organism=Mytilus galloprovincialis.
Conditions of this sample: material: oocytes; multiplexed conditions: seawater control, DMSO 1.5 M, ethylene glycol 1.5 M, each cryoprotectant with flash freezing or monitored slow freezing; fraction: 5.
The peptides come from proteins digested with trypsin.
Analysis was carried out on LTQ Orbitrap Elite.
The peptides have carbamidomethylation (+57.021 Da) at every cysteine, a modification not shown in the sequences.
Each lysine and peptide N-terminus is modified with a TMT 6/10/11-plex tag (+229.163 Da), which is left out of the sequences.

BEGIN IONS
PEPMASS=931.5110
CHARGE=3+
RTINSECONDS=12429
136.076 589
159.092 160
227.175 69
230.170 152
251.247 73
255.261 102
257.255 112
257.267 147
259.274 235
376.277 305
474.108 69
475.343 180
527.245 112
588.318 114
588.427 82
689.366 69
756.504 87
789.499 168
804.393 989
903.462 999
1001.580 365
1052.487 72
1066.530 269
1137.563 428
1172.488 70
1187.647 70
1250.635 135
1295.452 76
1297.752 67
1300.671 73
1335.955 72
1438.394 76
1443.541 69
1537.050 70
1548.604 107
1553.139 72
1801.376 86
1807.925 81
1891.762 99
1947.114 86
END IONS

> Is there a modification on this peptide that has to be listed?
No reportable modification.

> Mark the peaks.
376.28 = y_1 +K, 475.34 = y_2 +V, 588.43 = y_3 +L, 789.50 = y_5 +SN, 1001.58 = y_7 +PD, 588.32 = b_4, 689.37 = b_5 +T, 804.39 = b_6 +D, 903.46 = b_7 +V, 1066.53 = b_8 +Y, 1137.56 = b_9 +A, 1250.64 = b_10 +I, 227.18 = internal IL, 527.25 = internal PDSNL, 136.08 = Imm-Y, 159.09 = Imm-W, 230.17 = intact tag

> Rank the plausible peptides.
GATETDVYAILLEWPDSNLVK
Reliability: high, 99%

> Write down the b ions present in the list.
b4, b5, b6, b7, b8, b9 and b10.

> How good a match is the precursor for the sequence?
That is an error of +2.2 ppm, since the calculated m/z is 931.5089.